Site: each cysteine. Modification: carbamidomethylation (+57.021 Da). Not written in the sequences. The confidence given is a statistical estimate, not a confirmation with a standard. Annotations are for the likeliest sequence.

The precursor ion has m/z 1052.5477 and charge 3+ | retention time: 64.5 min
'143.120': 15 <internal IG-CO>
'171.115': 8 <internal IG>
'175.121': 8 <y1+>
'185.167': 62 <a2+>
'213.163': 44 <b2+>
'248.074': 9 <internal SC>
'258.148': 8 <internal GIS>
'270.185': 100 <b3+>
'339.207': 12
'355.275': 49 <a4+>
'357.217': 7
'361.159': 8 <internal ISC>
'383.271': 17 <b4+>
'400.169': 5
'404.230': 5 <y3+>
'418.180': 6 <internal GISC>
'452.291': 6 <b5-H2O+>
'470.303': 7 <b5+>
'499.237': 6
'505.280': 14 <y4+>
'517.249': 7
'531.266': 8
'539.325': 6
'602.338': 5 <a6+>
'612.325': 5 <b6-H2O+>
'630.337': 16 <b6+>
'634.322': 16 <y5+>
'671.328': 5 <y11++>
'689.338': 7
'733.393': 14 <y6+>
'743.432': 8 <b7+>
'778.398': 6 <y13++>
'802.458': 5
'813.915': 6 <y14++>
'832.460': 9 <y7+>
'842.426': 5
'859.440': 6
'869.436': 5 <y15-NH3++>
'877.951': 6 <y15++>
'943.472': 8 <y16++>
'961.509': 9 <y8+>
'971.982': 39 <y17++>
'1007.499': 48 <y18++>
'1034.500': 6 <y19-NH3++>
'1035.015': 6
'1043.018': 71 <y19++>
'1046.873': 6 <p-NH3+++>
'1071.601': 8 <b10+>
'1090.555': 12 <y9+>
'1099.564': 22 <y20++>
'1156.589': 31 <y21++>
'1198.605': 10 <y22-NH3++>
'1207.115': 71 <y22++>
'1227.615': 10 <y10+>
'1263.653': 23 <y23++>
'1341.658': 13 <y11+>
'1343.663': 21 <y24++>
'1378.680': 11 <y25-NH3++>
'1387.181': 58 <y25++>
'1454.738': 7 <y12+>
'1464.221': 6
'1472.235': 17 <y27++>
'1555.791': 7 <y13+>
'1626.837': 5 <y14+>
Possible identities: {"VIGISCITNLAAGMQATLNHEEVVETTQR": "very strong, 99%"}
Mods: only the fixed ones | Mass error: +14.6 ppm | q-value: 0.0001 | Neutral mass: 3154.621 Da

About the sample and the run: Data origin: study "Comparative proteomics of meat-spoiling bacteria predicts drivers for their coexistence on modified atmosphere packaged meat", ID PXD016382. Conditions of this sample: material: bacterial cells; medium: meat simulation medium; time: exponential growth phase. The digesting enzyme was trypsin. The instrument was Q Exactive HF-X, and the fragmentation method was HCD.